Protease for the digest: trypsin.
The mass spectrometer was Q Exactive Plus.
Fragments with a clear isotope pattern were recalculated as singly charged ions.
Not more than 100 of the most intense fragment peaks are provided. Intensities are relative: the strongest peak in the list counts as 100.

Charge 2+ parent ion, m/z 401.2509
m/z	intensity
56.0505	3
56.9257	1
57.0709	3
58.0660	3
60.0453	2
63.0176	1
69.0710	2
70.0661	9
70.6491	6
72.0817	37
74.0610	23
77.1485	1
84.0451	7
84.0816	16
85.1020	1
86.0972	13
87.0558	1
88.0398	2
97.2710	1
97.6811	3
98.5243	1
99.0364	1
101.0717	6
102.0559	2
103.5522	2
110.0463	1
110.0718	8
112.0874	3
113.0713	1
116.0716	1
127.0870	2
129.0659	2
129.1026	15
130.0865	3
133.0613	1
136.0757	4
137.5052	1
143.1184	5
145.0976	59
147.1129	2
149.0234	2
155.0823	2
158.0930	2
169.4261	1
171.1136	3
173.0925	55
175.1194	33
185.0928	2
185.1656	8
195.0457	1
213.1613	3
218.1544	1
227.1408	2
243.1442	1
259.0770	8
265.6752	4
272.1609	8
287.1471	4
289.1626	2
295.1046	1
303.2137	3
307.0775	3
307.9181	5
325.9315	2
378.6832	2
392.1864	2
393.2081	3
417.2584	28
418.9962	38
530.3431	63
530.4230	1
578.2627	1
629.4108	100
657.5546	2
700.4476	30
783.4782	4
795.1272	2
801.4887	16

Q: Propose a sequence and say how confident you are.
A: {"TAVINKR": 0.99}

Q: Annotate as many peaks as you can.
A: 629.41 = y5, 530.34 = y4, 145.10 = a2, 173.09 = b2, 72.08 = imm(V), 175.12 = y1, 700.45 = y6, 417.26 = y3, 74.06 = a1, 84.08 = imm(K-NH3), 86.10 = imm(L/I), 185.17 = internal VI-CO, 272.16 = b3, 143.12 = internal AV-CO, 265.68 = y4²⁺, 112.09 = imm(R-NH3), 171.11 = internal AV, 213.16 = internal VI, 303.21 = y2, 155.08 = b2-H2O, 158.09 = y1-NH3, 243.14 = internal NK, 87.06 = imm(N)

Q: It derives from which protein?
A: Fructose-bisphosphate aldolase class 1 (DP202_00240, A0A330GK72), residues 305 to 311 (not unique: other genes encoding it, 7).